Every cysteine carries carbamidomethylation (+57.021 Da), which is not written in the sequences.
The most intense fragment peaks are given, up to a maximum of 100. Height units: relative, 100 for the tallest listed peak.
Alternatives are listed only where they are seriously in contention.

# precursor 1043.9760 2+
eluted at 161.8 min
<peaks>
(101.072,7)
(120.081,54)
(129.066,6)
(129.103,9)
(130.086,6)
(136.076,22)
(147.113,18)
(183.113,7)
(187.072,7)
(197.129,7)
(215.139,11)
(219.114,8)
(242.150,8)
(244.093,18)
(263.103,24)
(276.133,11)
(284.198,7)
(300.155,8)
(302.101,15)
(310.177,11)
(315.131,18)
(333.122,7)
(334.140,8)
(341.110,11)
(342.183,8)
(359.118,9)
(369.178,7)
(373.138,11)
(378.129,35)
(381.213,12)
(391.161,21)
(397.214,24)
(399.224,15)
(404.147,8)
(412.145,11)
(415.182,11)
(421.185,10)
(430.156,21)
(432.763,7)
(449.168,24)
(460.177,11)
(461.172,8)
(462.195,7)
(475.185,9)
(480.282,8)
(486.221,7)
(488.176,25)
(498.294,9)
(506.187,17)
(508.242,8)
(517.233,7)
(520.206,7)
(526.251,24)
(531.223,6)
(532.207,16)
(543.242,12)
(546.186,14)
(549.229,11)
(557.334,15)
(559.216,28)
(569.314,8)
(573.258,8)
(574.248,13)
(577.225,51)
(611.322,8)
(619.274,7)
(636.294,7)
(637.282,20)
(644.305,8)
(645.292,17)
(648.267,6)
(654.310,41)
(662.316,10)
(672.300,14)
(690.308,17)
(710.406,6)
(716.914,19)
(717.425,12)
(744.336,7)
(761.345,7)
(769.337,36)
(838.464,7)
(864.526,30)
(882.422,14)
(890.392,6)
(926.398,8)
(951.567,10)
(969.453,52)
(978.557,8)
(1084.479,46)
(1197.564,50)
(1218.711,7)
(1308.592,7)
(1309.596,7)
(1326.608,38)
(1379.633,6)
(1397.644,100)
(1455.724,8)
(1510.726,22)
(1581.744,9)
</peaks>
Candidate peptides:
  GAFDDAIAELDSLDQESYK [99%]
Precursor error: -0.2 ppm
Backbone bonds with an ion: 16 of 18
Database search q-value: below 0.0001
Source protein: 14-3-3 domain-containing protein (DPMN_189858, A0A9D4IB75)
Measured neutral mass: 2085.937 Da
Residues the ladder does not order: G1-A2, E16-S17
Peak annotations: 1397.644 y(12)+; 120.081 imm F; 969.453 y(8)+; 577.225 b(6)+; 1197.564 y(10)+; 1084.479 y(9)+; 654.310 y(5)+; 1326.608 y(11)+; 769.337 y(6)+; 378.129 int(FDD); 559.216 b(6)-H2O+; 488.176 b(5)-H2O+; 526.251 y(4)+; 263.103 int(FD); 449.168 int(AFDD); 136.076 imm Y; 1510.726 y(13)+; 391.161 b(4)+; 637.282 y(5)-NH3+; 147.113 y(1)+; 244.093 int(DQ); 506.187 b(5)+; 690.308 b(7)+; 302.101 int(DDA); 882.422 y(7)+; 672.300 b(7)-H2O+; 549.229 a(6)+; 373.138 int(DQE); 276.133 b(3)+; 310.177 y(2)+; 415.182 int(DDAI); 662.316 a(7)+; 129.103 y(1)-H2O+; 300.155 int(DAI); 508.242 y(4)-H2O+; 334.140 int(AFD); 219.114 int(AF); 187.072 int(DA); 1309.596 y(11)-H2O+ iso1; 1308.592 y(11)-H2O+; 486.221 int(LDQE); 761.345 b(8)+; 636.294 y(5)-H2O+; 101.072 a(2)+; 890.392 b(9)+; 1379.633 y(12)-H2O+; 129.066 b(2)+; 130.086 y(1)-NH3+

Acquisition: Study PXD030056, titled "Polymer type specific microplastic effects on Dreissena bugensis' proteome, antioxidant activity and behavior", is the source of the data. The sample was taken from Dreissena rostriformis bugensis. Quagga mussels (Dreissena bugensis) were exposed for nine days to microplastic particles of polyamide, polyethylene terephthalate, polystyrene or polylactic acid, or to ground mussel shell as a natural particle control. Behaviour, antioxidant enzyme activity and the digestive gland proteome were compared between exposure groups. The sample: material: digestive gland. Protein digestion was performed with trypsin. Spectra from Q Exactive HF-X.